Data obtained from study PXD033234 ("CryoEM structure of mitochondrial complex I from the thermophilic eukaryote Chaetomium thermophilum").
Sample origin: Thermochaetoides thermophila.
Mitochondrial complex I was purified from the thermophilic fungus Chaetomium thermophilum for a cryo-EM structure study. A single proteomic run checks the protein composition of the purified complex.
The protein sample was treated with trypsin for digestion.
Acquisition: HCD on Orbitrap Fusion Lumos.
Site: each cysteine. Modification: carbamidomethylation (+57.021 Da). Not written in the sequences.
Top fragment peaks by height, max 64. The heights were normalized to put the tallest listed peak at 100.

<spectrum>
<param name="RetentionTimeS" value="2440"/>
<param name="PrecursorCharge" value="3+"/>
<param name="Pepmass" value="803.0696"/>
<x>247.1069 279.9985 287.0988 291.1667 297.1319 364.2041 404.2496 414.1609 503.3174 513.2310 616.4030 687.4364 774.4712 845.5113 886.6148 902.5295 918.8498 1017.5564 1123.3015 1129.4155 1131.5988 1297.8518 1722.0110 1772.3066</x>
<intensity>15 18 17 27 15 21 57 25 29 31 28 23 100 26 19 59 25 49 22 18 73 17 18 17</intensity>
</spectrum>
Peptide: DGTGTVTAANSSTLNDGASALVLGSK
Chance of being right: 0.90
Modifications: none | Theoretical neutral mass: 2406.1874 Da | Protein: acetyl-CoA C-acetyltransferase (CTHT_0034340, G0S665) | Location: 269-294
Fragment matches: 287.0988 [NDG internal], 291.1667 [y3], 404.2496 [y4], 414.1609 [b5-H2O], 503.3174 [y5], 513.2310 [b6-H2O], 616.4030 [y6], 687.4364 [y7], 774.4712 [y8], 845.5113 [y9], 902.5295 [y10], 1017.5564 [y11], 1131.5988 [y12]